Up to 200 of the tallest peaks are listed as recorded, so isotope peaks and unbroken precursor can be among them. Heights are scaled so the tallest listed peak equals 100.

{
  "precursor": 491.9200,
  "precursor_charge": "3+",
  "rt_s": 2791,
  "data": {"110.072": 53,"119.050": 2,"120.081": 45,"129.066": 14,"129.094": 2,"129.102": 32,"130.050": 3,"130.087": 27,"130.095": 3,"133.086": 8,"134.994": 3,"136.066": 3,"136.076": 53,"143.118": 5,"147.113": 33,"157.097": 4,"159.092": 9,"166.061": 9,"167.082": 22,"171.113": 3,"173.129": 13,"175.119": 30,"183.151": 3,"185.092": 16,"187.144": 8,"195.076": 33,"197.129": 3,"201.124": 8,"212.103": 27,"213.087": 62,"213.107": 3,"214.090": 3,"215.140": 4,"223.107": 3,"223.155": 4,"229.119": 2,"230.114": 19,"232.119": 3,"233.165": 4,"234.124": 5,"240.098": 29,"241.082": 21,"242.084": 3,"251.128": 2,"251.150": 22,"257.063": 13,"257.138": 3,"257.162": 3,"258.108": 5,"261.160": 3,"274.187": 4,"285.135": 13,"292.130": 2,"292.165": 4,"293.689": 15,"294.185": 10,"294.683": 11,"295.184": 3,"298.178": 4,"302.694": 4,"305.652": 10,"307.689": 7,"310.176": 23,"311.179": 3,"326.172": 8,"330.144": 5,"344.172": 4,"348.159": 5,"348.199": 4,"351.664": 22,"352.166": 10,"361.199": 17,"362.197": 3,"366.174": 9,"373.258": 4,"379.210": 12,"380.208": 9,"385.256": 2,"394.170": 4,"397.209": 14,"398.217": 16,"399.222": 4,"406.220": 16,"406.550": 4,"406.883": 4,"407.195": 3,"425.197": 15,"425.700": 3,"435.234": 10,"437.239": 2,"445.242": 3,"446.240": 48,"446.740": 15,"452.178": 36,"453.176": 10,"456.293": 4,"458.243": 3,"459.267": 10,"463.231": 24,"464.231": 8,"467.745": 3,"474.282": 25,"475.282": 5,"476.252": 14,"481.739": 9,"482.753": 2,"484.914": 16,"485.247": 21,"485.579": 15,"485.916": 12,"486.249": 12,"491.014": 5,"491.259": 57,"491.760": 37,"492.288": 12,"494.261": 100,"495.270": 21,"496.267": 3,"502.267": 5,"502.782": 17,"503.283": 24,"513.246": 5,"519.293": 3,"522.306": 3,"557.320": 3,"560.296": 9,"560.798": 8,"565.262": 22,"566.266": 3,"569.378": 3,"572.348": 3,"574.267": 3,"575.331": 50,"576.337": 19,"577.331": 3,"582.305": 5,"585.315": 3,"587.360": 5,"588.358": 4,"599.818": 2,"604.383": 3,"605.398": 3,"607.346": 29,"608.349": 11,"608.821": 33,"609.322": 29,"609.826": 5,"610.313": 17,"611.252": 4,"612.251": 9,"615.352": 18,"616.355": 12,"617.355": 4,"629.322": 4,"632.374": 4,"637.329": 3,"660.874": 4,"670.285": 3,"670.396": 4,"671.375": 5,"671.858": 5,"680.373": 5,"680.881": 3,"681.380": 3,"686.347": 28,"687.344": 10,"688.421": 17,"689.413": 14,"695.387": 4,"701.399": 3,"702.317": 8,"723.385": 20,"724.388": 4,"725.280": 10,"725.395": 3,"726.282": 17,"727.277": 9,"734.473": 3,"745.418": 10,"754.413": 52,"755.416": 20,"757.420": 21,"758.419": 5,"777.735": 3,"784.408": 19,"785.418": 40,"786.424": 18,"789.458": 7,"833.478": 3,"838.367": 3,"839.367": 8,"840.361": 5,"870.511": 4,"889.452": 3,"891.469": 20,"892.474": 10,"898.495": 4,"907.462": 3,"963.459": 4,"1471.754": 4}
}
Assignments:
147.113 → y1
310.176 → y2
397.209 → y3
494.261 → y4
607.346 → y5
754.413 → y6
891.469 → y7
446.240 → y7++
502.782 → y8++
560.296 → y9++
608.821 → y10++
406.220 → y10+++
258.108 → b2
129.102 → y1-H2O
130.087 → y1-NH3
292.165 → y2-H2O
476.252 → y4-H2O
437.239 → y7-H2O++
599.818 → y10-H2O++
240.098 → b2-H2O
241.082 → b2-NH3
452.178 → b4-H2O
565.262 → b5-H2O
702.317 → b6-H2O
351.664 → b6-H2O++
425.197 → b7-H2O++
963.459 → b8-NH3
481.739 → b8-H2O++
230.114 → a2
157.097 → internal PS-CO
167.082 → internal PS-H2O
185.092 → internal PS
201.124 → internal DI-CO
213.087 → internal PD
223.155 → internal IH-CO
229.119 → internal DI
233.165 → internal FL-CO
251.150 → internal IH
257.138 → internal HF-CO
261.160 → internal FL
285.135 → internal HF
298.178 → internal LPS
326.172 → internal PDI
366.174 → internal DIH
398.217 → internal IHF
445.242 → internal FLPS
463.231 → internal PDIH
495.270 → internal HFLP
513.246 → internal DIHF
723.385 → internal PDIHFL
110.072 → imm. H
120.081 → imm. F
136.076 → imm. Y
214.090 → internal PD isotope
242.084 → b2-NH3 isotope
311.179 → y2 isotope
352.166 → b6-H2O++ isotope
399.222 → internal IHF isotope
406.550 → y10+++ isotope
406.883 → y10+++ 2nd isotope
425.700 → b7-H2O++ isotope
446.740 → y7++ isotope
464.231 → internal PDIH isotope
560.798 → y9++ isotope
566.266 → b5-H2O isotope
608.349 → y5 isotope
609.322 → y10++ isotope
609.826 → y10++ 2nd isotope
724.388 → internal PDIHFL isotope
725.395 → internal PDIHFL 2nd isotope
755.416 → y6 isotope
892.474 → y7 isotope
Suggested sequence: QEPDIHFLPSYK, high
Modified residues: none | Monoisotopic mass: 1472.7300 Da | Protein match: Phosphatidylinositol polyphosphate 5-phosphatase type IV (INPP5E, Q9NRR6) | Protein positions: 524-535 | Order not shown by the fragments: Q1-E2

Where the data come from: The material is from Homo sapiens. Fragmentation was carried out by HCD.